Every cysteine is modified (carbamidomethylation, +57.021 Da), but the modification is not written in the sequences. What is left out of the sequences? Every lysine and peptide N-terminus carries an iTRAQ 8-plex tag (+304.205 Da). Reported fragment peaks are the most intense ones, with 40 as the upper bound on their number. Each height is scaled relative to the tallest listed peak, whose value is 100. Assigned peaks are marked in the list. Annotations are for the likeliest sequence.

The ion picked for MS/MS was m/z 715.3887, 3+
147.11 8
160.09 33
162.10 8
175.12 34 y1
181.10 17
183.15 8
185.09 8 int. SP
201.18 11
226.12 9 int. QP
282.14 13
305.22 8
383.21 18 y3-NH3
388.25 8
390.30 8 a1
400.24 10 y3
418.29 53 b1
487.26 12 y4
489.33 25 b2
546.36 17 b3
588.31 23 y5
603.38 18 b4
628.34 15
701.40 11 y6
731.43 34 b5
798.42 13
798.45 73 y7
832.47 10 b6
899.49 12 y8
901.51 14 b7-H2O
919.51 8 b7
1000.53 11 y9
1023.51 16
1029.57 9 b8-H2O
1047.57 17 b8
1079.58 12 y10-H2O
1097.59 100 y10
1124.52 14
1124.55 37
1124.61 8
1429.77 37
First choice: LAGGQTSQPTTPLTSPQR 99%
Monoisotopic mass: 2143.1540 Da | Precursor error: -4.5 ppm | Matched intensity: 68% | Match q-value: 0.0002 | Residues the ladder does not order: P16-Q17

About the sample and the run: Taxonomy: Mus musculus. Experimental condition: material: cultured fibroblast cells; time: 24 h treatment; medium: DMEM with 10% fetal bovine serum; mixed in run: normal NIH-3T3 and Ras-transformed NIH-3T3 cells treated with vehicle (DMSO), geldanamycin, PU-H71 or pochoxime A. Digestion of the proteins employed trypsin. The instrument used was TripleTOF 5600.